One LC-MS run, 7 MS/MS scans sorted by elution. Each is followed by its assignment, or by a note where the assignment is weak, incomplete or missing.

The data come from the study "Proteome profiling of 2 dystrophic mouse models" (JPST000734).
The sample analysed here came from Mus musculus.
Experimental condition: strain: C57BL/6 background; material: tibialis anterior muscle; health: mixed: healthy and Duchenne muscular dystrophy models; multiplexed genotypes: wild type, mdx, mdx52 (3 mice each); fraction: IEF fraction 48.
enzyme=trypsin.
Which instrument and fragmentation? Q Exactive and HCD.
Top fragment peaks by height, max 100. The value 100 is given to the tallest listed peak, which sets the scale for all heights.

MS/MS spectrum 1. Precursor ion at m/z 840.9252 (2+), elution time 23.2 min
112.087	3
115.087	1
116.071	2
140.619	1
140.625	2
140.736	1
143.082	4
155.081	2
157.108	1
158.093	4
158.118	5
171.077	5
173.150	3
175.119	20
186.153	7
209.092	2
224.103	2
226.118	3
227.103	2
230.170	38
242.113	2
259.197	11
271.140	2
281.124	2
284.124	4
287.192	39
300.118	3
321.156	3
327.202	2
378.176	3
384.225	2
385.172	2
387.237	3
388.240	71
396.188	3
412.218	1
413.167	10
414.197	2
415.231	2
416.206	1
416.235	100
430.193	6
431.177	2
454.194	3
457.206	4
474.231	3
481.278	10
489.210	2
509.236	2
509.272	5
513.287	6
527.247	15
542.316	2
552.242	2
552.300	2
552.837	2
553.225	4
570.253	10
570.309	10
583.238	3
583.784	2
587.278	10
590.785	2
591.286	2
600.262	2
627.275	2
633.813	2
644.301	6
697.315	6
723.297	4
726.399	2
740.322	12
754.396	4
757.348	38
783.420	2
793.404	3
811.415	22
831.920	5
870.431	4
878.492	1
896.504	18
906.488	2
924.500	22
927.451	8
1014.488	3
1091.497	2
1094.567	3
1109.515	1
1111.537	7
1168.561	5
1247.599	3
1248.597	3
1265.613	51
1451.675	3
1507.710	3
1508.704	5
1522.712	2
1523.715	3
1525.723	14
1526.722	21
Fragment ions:
175.119  y1
474.231  y4
587.278  y5
644.301  y6
757.348  y7
870.431  y8
927.451  y9
1014.488  y10
1111.537  y11
1168.561  y12
1265.613  y13
287.192  b1
416.235  b2
513.287  b3
570.309  b4
754.396  b6
811.415  b7
924.500  b8
1094.567  b10
157.108  y1-H2O
158.093  y1-NH3
457.206  y4-NH3
570.253  y5-NH3
627.275  y6-NH3
740.322  y7-NH3
1247.599  y13-H2O
1248.597  y13-NH3
552.300  b4-H2O
793.404  b7-H2O
906.488  b8-H2O
259.197  a1
388.240  a2
542.316  a4
726.399  a6
783.420  a7
896.504  a8
831.920  prec-H2O(2+)
143.082  int. P[Oxidation]G-CO
155.081  int. PG
171.077  int. P[Oxidation]G
209.092  int. EP-H2O
224.103  int. GPS-H2O
227.103  int. EP
242.113  int. GPS
284.124  int. EPG
300.118  int. P[Oxidation]GE
396.188  int. PGPSG
413.167  int. P[Oxidation]P[Oxidation]GE
454.194  int. P[Oxidation]GP[Oxidation]P[Oxidation]G
509.272  int. PGPSGL
583.238  int. P[Oxidation]GP[Oxidation]P[Oxidation]GE
112.087  R-NH3 immonium
230.170  whole tag
Candidates: {"[TMT6plex]-GEPGPSGLP[Oxidation]GP[Oxidation]P[Oxidation]GER": 0.75, "anything else": 0.25}

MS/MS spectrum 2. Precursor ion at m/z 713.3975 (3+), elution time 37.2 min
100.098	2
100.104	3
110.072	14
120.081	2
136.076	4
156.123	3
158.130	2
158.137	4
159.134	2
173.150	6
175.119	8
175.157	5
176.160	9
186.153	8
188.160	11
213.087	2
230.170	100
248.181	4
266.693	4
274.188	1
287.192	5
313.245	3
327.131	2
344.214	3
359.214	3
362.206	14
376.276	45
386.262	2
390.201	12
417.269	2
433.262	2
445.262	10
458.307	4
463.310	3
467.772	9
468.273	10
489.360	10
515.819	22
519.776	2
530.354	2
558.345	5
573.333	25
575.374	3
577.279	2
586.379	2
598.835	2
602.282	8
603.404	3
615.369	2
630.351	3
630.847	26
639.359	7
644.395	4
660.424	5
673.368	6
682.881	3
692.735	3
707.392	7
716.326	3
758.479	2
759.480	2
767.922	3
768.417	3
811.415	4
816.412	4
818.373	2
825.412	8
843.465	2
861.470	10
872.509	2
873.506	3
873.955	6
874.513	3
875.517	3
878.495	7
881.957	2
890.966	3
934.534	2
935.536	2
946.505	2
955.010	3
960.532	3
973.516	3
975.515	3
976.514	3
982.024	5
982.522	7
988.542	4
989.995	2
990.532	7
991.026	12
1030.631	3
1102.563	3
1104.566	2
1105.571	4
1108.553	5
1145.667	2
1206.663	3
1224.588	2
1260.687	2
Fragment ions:
376.276  y1
489.360  y2
603.404  y3
660.424  y4
878.495  y5
1108.553  y7
287.192  b1
344.214  b2
445.262  b3
558.345  b4
458.307  b5(2+)
1030.631  b6
515.819  b6(2+)
1145.667  b7
573.333  b7(2+)
1260.687  b8
630.847  b8(2+)
825.412  b11(2+)
881.957  b12(2+)
586.379  y3-NH3
861.470  y5-NH3
975.515  y6-H2O
816.412  b11-H2O(2+)
417.269  a3
530.354  a4
707.392  prec-H2O(3+)
230.170  whole tag
976.514  y6-H2O isotope
Candidates: {"[TMT6plex]-GGTLK[TMT6plex]DDDW[Dioxidation]GNIK[TMT6plex]": 0.90}
Mods: a TMT 6/10/11-plex tag on the N-terminus, a TMT 6/10/11-plex tag on K5, dioxidation on W9 and a TMT 6/10/11-plex tag on K13

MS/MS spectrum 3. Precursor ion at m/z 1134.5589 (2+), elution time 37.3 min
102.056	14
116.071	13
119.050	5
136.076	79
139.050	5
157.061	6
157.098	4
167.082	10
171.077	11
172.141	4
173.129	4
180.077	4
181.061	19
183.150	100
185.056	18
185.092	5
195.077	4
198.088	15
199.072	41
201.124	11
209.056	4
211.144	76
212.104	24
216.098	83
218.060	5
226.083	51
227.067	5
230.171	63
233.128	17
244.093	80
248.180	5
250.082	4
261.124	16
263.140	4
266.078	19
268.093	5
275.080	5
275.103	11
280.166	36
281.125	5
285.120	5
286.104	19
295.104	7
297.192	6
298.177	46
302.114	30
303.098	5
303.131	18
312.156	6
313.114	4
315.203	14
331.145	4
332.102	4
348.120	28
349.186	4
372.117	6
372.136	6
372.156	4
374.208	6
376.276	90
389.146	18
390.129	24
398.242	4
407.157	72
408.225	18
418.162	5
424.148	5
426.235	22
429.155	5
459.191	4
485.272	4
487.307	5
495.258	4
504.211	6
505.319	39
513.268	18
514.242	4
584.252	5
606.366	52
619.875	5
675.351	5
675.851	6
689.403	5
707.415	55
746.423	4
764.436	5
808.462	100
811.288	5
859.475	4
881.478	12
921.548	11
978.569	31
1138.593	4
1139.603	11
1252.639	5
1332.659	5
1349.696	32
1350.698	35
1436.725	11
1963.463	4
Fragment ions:
376.276  y1
505.319  y2
606.366  y3
707.415  y4
808.462  y5
921.548  y6
978.569  y7
1138.593  y8
1252.639  y9
1349.696  y10
675.351  y10(2+)
1436.725  y11
244.093  b2
407.157  b3
504.211  b4
487.307  y2-H2O
689.403  y4-H2O
1332.659  y10-NH3
226.083  b2-H2O
227.067  b2-NH3
389.146  b3-H2O
390.129  b3-NH3
216.098  a2
157.098  int. SP-CO
167.082  int. SP-H2O
173.129  int. LS-CO
183.150  int. PL-CO
185.092  int. SP
201.124  int. LS
211.144  int. PL
212.104  int. PN
218.060  int. C[Carbamidomethyl]G
233.128  int. YP-CO
261.124  int. YP
275.080  int. NC[Carbamidomethyl]
280.166  int. PLS-H2O
285.120  int. SQS-H2O
298.177  int. PLS
303.131  int. SQS
331.145  int. C[Carbamidomethyl]GI
332.102  int. NC[Carbamidomethyl]G
372.136  int. PNC[Carbamidomethyl]
374.208  int. YPL
426.235  int. PLSQ
429.155  int. PNC[Carbamidomethyl]G
513.268  int. PLSQS
102.056  E immonium
136.076  Y immonium
230.171  whole tag
675.851  y10(2+) isotope
1350.698  y10 isotope
Candidates: {"NEYPLSQSPNC[Carbamidomethyl]GITTTEK[TMT6plex]": 0.99}
Mods: carbamidomethylation on C11 and a TMT 6/10/11-plex tag on K18

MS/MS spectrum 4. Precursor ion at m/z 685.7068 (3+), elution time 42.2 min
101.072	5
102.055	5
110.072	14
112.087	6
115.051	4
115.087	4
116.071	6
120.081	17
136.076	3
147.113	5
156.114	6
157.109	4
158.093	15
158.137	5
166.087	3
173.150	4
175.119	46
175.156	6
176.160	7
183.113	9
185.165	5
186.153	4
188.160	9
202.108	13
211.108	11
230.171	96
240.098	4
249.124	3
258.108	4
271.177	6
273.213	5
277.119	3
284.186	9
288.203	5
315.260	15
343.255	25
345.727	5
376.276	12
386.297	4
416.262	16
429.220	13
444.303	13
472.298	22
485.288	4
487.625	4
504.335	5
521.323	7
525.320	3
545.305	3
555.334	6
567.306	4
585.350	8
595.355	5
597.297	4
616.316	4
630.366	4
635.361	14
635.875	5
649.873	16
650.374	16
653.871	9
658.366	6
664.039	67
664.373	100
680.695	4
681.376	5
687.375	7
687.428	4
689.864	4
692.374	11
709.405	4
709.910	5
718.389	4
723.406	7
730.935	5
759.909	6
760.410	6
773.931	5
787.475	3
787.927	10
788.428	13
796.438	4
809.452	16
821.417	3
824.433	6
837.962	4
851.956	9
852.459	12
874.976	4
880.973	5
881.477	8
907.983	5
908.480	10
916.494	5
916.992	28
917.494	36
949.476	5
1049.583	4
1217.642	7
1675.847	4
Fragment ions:
175.119  y1
288.203  y2
416.262  y3
545.305  y4
692.374  y5
821.417  y6
949.476  y7
653.871  y8(2+)
718.389  y9(2+)
343.255  b1
472.298  b2
157.109  y1-H2O
158.093  y1-NH3
271.177  y2-NH3
555.334  b3-CH4SO
315.260  a1
444.303  a2
664.039  prec-CH4SO(3+)
101.072  Q immonium
102.055  E immonium
112.087  R-NH3 immonium
120.081  F immonium
230.171  whole tag
664.373  prec-CH4SO(3+) isotope
Candidates: {"[TMT6plex]-LEM[Oxidation]EK[TMT6plex]QEFEQLR selected as M+1": 0.99}
Mods: a TMT 6/10/11-plex tag on the N-terminus, oxidation on M3 and a TMT 6/10/11-plex tag on K5

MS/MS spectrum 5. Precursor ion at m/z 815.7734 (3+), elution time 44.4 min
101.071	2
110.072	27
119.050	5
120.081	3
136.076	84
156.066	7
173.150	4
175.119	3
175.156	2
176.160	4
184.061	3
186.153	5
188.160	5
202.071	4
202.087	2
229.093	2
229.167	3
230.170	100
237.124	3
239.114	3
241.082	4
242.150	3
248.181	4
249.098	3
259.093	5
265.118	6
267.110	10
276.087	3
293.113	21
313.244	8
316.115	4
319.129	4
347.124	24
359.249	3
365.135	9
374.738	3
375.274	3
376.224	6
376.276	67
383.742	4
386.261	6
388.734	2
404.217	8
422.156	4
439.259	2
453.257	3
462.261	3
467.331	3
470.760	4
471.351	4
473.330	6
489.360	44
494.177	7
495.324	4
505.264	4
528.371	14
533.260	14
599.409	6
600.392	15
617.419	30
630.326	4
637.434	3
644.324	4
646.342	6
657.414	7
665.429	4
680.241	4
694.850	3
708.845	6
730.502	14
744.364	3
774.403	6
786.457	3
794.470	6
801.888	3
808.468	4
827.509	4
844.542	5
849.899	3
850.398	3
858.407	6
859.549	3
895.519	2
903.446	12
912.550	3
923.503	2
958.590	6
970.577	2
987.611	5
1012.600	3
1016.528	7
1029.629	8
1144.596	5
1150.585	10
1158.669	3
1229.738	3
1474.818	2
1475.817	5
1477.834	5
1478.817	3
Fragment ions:
376.276  y1
489.360  y2
617.419  y3
730.502  y4
844.542  y5
958.590  y6
1029.629  y7
1158.669  y8
1150.585  b7
644.324  b8(2+)
708.845  b9(2+)
744.364  b10(2+)
858.407  b12(2+)
359.249  y1-NH3
471.351  y2-H2O
599.409  y3-H2O
600.392  y3-NH3
1012.600  y7-NH3
849.899  b12-NH3(2+)
229.093  int. NN
239.114  int. HE-CO
241.082  int. EE-H2O
242.150  int. LQ
249.098  int. HE-H2O
259.093  int. EE
265.118  int. YE-CO
267.110  int. HE
293.113  int. YE
316.115  int. EEG
422.156  int. YEE
101.071  Q immonium
110.072  H immonium
136.076  Y immonium
230.170  whole tag
850.398  b12-NH3(2+) isotope
Candidates: {"[TMT6plex]-TYEEGLK[Succinyl]HEANNLQLK[TMT6plex]": 0.85, "anything else": 0.15}
Mods: a TMT 6/10/11-plex tag on the N-terminus, succinylation on K7 and a TMT 6/10/11-plex tag on K16

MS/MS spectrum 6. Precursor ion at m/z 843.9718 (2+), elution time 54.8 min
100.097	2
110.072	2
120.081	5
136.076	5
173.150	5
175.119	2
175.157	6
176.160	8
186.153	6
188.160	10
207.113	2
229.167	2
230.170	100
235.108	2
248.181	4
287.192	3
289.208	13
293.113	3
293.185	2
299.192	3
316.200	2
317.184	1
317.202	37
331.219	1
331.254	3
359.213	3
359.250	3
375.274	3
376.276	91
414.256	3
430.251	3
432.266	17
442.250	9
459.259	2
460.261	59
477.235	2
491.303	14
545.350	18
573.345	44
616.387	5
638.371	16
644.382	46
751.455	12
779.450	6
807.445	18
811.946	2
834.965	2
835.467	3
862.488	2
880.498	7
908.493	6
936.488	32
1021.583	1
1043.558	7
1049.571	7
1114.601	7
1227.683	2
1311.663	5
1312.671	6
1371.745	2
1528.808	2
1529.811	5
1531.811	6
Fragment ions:
376.276  y1
491.303  y2
638.371  y3
751.455  y4
880.498  y5
1043.558  y6
1114.601  y7
1227.683  y8
317.202  b1
460.261  b2
573.345  b3
644.382  b4
807.445  b5
936.488  b6
1049.571  b7
1311.663  b9
359.250  y1-NH3
862.488  y5-H2O
442.250  b2-H2O
289.208  a1
432.266  a2
545.350  a3
616.387  a4
779.450  a5
908.493  a6
1021.583  a7
834.965  prec-H2O(2+)
835.467  prec-NH3(2+)
207.113  int. AY-CO
235.108  int. AY
293.113  int. YE
477.235  int. LAYE
120.081  F immonium
136.076  Y immonium
230.170  whole tag
1312.671  b9 isotope
Candidates: {"[TMT6plex]-SE[Methyl]LAYEIFDK[TMT6plex]": 0.90}
Mods: a TMT 6/10/11-plex tag on the N-terminus, methylation on E2 and a TMT 6/10/11-plex tag on K10

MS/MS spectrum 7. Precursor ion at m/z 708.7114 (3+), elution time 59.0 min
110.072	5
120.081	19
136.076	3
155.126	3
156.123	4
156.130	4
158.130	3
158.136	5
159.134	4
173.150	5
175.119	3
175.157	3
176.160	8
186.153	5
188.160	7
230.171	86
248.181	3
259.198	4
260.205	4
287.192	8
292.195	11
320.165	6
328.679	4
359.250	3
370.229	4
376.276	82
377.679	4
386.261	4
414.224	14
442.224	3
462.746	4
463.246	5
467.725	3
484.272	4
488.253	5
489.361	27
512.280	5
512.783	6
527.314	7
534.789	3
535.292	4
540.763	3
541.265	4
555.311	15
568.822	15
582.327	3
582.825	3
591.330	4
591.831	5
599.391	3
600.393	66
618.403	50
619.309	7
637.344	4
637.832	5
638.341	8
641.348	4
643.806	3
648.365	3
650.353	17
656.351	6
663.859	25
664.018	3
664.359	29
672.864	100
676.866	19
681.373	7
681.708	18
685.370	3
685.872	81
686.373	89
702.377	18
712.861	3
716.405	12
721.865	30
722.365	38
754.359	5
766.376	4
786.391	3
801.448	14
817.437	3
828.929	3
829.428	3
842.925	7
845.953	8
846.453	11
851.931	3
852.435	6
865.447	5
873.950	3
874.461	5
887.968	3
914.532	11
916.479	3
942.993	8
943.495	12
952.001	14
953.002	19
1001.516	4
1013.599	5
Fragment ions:
376.276  y1
489.361  y2
656.351  y3
328.679  y3(2+)
467.725  y5(2+)
817.437  y12(2+)
845.953  y13(2+)
287.192  b1
619.309  b5
766.376  b6
865.447  b7
359.250  y1-NH3
638.341  y3-H2O
320.165  y3-NH3(2+)
754.359  y4-NH3
377.679  y4-NH3(2+)
370.229  b2-CH4SO
484.272  b4-CH4SO
555.311  b5-CH4SO
702.377  b6-CH4SO
801.448  b7-CH4SO
914.532  b8-CH4SO
1013.599  b9-CH4SO
259.198  a1
120.081  F immonium
136.076  Y immonium
230.171  whole tag
846.453  y13(2+) isotope
Candidates: {"[TMT6plex]-GM[Oxidation]GGAFVLVLYDEIK[TMT6plex], carrying a calcium ion in place of two protons (+37.947 Da) at an undetermined site": 0.90}